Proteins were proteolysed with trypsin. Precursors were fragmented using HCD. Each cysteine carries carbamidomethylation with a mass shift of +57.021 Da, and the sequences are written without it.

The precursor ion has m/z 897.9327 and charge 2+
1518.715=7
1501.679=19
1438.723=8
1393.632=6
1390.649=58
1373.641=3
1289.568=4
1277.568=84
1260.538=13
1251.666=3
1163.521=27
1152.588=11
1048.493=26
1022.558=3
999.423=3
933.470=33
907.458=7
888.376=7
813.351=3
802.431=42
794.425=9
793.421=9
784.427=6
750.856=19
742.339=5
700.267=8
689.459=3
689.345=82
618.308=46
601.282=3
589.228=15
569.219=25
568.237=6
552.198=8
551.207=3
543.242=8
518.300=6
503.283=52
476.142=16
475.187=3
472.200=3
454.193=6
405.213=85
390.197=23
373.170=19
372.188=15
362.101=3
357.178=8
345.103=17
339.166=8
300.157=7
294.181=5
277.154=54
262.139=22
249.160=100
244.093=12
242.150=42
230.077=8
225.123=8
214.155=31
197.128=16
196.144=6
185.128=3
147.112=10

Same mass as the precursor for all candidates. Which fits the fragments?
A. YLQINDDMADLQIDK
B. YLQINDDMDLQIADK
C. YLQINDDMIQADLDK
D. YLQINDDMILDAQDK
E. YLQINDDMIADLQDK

Option E. Matched b and y ion counts: 13 for A, 12 for B, 13 for C, 14 for D and 16 for E.

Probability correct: 99%
Explained peaks: y1 147.112, y2 262.139, y3 390.197, y4 503.283, y5 618.308, y6 689.345, y7 802.431, y8 933.470, y9 1048.493, y10 1163.521, y11 1277.568, y12 1390.649, y13 1518.715, b2 277.154, b3 405.213, b4 518.300, y3-18 372.188, y3-17 373.170, y5-17 601.282, y11-17 1260.538, y13-17 1501.679, y13-18^2 750.856, a2 249.160, int. IA 185.128, int. LQ-28 214.155, int. ND 230.077, int. LQ 242.150, int. QD 244.093, int. IAD 300.157, int. NDD 345.103, int. DLQ 357.178, int. DDM 362.101, int. DLQD 472.200, int. DDMI 475.187, int. NDDM 476.142